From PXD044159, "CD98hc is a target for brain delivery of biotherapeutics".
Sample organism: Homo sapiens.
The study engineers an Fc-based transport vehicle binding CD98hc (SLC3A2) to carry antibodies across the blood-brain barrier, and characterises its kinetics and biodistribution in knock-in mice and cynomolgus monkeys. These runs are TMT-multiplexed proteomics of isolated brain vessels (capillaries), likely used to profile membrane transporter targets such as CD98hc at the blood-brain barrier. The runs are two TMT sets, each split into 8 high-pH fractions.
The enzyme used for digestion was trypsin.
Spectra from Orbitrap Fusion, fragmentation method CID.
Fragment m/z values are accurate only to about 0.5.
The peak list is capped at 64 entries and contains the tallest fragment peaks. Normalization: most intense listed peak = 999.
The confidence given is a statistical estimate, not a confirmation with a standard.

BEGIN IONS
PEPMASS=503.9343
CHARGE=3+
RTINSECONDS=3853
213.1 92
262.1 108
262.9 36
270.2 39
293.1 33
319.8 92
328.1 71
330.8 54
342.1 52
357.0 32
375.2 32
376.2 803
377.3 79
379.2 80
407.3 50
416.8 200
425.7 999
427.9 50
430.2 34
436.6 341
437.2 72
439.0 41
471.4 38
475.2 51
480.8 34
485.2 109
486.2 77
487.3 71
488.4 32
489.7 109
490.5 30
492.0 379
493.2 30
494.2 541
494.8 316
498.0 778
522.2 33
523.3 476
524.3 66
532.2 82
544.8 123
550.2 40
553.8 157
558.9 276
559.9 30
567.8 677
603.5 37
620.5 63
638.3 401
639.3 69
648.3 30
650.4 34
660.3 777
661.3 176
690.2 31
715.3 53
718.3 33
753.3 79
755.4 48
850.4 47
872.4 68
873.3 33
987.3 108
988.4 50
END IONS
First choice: LRFDQPDDFK[TMT6plex]
Certainty: 99%
Mods: a TMT 6/10/11-plex tag on K10
Chemical formula: C66[13C]4H105N16[15N]O20
Precursor mass error: -1.0 ppm
Matched intensity: 76%
Source protein: Basement membrane-specific heparan sulfate proteoglycan core protein (HSPG2, P98160)
Position in protein: 542-551
Organism: Homo sapiens
Order not fixed by the main ion series: L1-R2, F3-D4
Ions assigned:
425.7	y5 2+
376.2	y1
498.0	parent-H2O 3+
660.3	b5
567.8	b9 2+
494.2	b8 2+
523.3	y2
638.3	y3
436.6	b7 2+
558.9	b9-H2O 2+
416.8	y5-H2O 2+
661.3	b5 13C
485.2	b8-H2O 2+
489.7	y6 2+
987.3	b8
262.1	y2 2+
319.8	y3 2+
532.2	b4
379.2	b6 2+
753.3	y4
639.3	y3 13C
872.4	b7
524.3	y2 13C
330.8	b5 2+
988.4	b8 13C
850.4	y5
270.2	b2
873.3	b7 13C